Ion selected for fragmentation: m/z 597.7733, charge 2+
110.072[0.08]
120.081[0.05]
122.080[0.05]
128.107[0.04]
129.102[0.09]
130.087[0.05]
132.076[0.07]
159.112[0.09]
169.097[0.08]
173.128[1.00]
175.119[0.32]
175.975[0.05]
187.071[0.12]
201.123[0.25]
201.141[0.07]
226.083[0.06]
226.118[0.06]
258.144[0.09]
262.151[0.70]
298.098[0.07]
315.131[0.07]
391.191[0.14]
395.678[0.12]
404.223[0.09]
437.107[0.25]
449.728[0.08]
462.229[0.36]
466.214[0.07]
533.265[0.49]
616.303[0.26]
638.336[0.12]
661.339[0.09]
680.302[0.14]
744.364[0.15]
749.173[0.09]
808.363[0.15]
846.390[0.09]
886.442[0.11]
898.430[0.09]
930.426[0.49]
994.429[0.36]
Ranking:
1) SLGEQM(+15.99)AAESR, 99%
Mods: oxidation on M6
Calculated mass: 1193.5347 Da
Mass error: -2.2 ppm
Order not shown by the fragments: S1-L2
Identified fragments:
m/z 173.128: a2
m/z 175.119: y1
m/z 187.071: int. GE
m/z 201.123: b2
m/z 258.144: b3
m/z 262.151: y2
m/z 315.131: int. GEQ
m/z 391.191: y3
m/z 395.678: y7-H2O²⁺
m/z 462.229: y4
m/z 533.265: y5
m/z 616.303: y6-CH4SO
m/z 680.302: y6
m/z 744.364: y7-CH4SO
m/z 808.363: y7
m/z 930.426: y9-CH4SO
m/z 994.429: y9

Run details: Sample source (organism): Homo sapiens. The protein sample was treated with trypsin for digestion. Fragment ions were generated by HCD.